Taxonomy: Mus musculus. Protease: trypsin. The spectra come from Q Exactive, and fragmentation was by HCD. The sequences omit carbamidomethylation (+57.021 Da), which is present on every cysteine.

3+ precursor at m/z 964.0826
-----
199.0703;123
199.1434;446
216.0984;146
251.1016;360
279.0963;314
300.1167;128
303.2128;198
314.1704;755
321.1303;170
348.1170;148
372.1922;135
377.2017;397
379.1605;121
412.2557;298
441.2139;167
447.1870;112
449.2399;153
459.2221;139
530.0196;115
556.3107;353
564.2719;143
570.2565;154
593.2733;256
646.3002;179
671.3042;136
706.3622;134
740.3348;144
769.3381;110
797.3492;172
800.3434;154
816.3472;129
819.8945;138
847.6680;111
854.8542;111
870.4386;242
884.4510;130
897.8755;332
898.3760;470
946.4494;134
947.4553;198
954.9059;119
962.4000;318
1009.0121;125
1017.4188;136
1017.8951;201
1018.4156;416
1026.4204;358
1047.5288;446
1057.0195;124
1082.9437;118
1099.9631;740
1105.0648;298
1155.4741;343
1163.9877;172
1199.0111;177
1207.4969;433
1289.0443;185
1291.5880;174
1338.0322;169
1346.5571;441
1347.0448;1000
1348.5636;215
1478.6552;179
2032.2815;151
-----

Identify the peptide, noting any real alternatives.
  VVDYSQFQESDDADEDYGRDSGPPAK (confidence 0.99)

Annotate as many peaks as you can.
412.2557 y(4), 556.3107 y(6), 884.4510 y(9), 1047.5288 y(10), 1291.5880 y(12), 646.3002 y(12)++, 897.8755 y(17)++, 962.4000 y(18)++, 1026.4204 y(19)++, 1099.9631 y(20)++, 1163.9877 y(21)++, 1207.4969 y(22)++, 1289.0443 y(23)++, 1346.5571 y(24)++, 199.1434 b(2), 314.1704 b(3), 564.2719 b(5), 1017.4188 y(19)-H2O++, 1017.8951 y(19)-NH3++, 1155.4741 y(21)-NH3++, 1199.0111 y(22)-NH3++, 1338.0322 y(24)-NH3++, 459.2221 b(4)-H2O, 216.0984 int. SQ, 251.1016 int. YS, 279.0963 int. DY, 379.1605 int. YSQ, 898.3760 y(17)++ 13C